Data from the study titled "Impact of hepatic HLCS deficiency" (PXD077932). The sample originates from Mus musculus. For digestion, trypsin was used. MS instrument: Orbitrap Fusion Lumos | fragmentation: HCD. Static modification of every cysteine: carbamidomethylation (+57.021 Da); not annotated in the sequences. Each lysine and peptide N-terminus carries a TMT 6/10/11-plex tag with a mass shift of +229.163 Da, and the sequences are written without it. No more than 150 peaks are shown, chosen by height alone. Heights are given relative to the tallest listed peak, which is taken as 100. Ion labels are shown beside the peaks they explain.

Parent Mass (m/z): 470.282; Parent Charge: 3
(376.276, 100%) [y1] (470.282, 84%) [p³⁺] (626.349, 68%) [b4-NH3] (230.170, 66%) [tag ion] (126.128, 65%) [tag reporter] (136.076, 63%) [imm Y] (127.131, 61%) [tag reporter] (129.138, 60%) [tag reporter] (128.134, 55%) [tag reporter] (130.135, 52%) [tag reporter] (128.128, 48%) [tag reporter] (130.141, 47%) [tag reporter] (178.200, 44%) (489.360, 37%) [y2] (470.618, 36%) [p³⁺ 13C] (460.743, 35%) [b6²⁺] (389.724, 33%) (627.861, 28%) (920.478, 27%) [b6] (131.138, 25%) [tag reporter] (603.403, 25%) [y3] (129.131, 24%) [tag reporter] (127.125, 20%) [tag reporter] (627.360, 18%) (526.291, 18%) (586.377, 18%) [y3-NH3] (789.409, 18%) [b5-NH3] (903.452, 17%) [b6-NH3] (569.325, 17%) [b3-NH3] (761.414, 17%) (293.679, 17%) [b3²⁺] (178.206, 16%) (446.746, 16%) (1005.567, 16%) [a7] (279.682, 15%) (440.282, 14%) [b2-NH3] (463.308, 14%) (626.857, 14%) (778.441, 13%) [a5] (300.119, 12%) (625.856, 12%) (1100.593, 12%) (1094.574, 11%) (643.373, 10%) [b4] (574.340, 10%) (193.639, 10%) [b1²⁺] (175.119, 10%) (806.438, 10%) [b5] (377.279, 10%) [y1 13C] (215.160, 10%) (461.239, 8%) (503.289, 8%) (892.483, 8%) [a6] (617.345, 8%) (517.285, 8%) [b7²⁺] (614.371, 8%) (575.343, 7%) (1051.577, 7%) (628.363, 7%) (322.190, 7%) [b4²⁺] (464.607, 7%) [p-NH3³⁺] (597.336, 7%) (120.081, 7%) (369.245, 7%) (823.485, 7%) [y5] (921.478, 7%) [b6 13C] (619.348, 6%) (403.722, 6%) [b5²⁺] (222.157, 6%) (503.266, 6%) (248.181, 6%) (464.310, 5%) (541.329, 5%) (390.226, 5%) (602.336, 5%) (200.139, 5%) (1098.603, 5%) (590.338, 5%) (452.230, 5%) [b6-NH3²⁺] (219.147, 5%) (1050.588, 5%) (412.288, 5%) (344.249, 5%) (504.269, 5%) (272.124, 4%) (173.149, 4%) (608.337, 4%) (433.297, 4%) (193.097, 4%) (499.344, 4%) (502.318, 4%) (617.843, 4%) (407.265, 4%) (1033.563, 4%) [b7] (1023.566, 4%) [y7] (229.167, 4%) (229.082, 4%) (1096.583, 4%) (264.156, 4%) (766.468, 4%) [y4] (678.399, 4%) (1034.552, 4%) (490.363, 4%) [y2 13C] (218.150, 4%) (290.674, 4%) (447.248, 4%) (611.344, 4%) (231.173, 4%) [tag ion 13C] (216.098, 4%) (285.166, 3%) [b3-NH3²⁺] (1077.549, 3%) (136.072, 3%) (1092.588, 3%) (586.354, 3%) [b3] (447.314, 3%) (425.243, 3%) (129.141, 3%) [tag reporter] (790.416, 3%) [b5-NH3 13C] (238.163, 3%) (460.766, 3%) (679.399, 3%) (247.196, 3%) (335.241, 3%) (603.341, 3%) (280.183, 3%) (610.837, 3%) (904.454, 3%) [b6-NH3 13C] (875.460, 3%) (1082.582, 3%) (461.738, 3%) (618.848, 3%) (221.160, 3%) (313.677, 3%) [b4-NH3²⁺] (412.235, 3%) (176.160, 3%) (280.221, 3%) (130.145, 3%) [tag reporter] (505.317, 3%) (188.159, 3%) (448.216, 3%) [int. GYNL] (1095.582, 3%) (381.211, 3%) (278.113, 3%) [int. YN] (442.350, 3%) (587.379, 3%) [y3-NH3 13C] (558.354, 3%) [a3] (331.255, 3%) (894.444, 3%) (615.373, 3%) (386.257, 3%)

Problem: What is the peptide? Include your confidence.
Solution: RAEGYNLK
Conf.: 99%
Also possible: nothing close

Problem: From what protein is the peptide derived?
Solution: Serine/threonine-protein phosphatase 2A 55 kDa regulatory subunit B delta isoform (Ppp2r2d, Q925E7), residues 136 to 143.